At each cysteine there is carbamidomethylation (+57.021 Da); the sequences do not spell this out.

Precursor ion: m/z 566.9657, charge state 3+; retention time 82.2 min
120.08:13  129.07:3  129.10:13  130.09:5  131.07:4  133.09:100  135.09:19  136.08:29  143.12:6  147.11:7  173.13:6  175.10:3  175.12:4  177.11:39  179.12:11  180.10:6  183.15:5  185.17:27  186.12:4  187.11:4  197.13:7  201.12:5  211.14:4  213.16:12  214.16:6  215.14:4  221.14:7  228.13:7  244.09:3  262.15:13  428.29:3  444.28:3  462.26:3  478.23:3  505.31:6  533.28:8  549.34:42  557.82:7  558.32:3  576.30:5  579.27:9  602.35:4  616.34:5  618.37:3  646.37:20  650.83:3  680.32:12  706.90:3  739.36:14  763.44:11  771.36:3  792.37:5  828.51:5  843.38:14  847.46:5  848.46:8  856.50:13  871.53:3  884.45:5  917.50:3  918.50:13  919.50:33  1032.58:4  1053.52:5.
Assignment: RFQTLPIYTTTDSR, almost certain
PTMs: none
Molecular formula: C75H119N21O24
Calculated mass: 1697.8737 Da
Mass error: +0.9 ppm
Bond coverage: 8 of 13
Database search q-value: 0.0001
Protein: Ribosome biogenesis protein BMS1 (BMS1, Q08965)
Location: 853-866
Taxon: Saccharomyces cerevisiae
Neutral mass: 1697.875 Da
Order taken from the database: R1-T4, P6-I7, T11-D12
Peak annotations: 120.08 immonium F | 136.08 immonium Y | 175.12 y1 | 262.15 y2 | 478.23 y4 | 533.28 b4 | 576.30 int PIYTT | 579.27 y5 | 618.37 a5 | 646.37 b5 | 680.32 y6 | 828.51 a7 | 843.38 y7 | 856.50 b7 | 1053.52 y9

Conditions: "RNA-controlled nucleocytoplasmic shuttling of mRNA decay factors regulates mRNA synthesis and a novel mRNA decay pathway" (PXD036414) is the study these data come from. The analysed material came from Saccharomyces cerevisiae. Enzyme used for proteolysis: trypsin. Which instrument and fragmentation? Q Exactive and HCD.